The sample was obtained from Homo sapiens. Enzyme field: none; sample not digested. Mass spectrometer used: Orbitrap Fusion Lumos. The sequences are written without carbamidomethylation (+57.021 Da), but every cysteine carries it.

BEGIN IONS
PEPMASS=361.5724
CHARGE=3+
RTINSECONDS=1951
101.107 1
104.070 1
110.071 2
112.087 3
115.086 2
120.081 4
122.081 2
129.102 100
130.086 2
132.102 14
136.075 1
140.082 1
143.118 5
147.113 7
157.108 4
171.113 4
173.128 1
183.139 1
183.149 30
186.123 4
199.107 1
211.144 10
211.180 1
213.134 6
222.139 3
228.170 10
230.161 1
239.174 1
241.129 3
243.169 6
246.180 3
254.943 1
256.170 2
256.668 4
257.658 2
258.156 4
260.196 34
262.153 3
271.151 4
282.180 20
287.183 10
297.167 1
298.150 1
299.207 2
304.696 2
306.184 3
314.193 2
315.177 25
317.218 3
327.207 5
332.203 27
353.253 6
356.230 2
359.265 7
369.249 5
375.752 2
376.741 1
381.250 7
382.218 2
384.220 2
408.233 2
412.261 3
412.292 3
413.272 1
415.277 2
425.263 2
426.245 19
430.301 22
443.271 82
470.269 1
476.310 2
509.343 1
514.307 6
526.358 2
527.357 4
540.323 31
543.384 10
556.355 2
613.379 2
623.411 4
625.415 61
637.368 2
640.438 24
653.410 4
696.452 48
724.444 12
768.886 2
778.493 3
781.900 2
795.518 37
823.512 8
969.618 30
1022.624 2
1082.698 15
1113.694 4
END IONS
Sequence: RTGKPIAVKL
Conf.: 99%
Molecular formula: C49H91N15O12 | Calculated monoisotopic mass: 1081.6972 Da | Explained intensity: 63% | Bond coverage: 8 of 9 | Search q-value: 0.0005
Identified fragments: 443.27 b4 | 625.42 a6 | 696.45 a7 | 795.52 a8 | 260.20 y2 | 540.32 b5 | 315.18 b3 | 640.44 y6 | 430.30 y4 | 282.18 internal PIA | 426.25 b4-NH3 | 1082.70 p | 132.10 y1 | 724.44 b7 | 543.38 y5 | 287.18 a3 | 823.51 b8 | 381.25 internal PIAV | 359.27 y3 | 243.17 y2-NH3 | 213.13 b4-H2O++ | 327.21 b6++ | 623.41 y6-NH3 | 258.16 b2 | 653.41 b6 | 412.29 y4-H2O | 241.13 b2-NH3 | 112.09 immonium R-NH3 | 412.26 b8++ | 262.15 b5-NH3++ | 222.14 b4++ | 425.26 b4-H2O | 476.31 b9++ | 415.28 a4 | 299.21 internal AVK | 526.36 y5-NH3 | 509.34 internal PIAVK | 230.16 a2 | 297.17 b3-H2O | 298.15 b3-NH3 | 413.27 y4-NH3 | 101.11 immonium K